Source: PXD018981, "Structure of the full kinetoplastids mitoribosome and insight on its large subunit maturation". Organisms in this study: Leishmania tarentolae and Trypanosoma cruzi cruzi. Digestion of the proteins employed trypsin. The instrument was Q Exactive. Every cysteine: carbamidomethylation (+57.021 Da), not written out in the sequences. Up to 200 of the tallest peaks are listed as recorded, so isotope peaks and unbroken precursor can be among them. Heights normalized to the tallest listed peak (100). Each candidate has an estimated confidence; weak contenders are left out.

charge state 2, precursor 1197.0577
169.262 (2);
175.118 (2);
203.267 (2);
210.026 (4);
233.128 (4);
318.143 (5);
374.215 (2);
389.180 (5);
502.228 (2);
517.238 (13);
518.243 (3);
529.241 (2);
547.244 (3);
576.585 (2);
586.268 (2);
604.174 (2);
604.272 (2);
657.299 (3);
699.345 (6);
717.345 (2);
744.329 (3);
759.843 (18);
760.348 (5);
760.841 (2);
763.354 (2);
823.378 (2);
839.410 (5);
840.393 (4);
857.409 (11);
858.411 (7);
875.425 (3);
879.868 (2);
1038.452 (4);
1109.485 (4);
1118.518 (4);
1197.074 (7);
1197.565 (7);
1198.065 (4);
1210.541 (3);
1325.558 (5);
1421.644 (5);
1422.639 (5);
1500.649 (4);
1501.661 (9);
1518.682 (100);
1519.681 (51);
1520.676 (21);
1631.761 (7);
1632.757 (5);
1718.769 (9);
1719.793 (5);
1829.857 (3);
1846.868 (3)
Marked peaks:
175.118,y1 +R
374.215,y3 +AQ
763.354,y6 +MEE
1038.452,y9 +SST
1109.485,y10 +A
1210.541,y11 +T
1421.644,y13 +PN
1518.682,y14 +P
759.843,y14(2+)
1631.761,y15 +L
1718.769,y16 +S
1846.868,y17 +Q
547.244,b6
875.425,b9 +QSL
1500.649,y14-18
1501.661,y14-17
1829.857,y17-17
529.241,b6-18
657.299,b7-18
744.329,b8-18
857.409,b9-18
318.143,int PYG
389.180,int PYGA
517.238,int PYGAQ
604.272,int PYGAQS
518.243,int PYGAQ M+1
760.348,y14(2+) M+1
858.411,b9-18 M+1
1422.639,y13 M+1
1519.681,y14 M+1
1520.676,y14 M+2
1632.757,y15 M+1
Best candidate: GTPYGAQSLPPNTASSTMEEAQR
Conf.: 99%
Molecular formula: C99H157N29O38S; Precursor mass error: +1.8 ppm; Bond coverage: 11 of 22; Measured neutral mass: 2392.101 Da; Order taken from the database: G1-A6, P11-N12, S15-T17, M18-E20, A21-Q22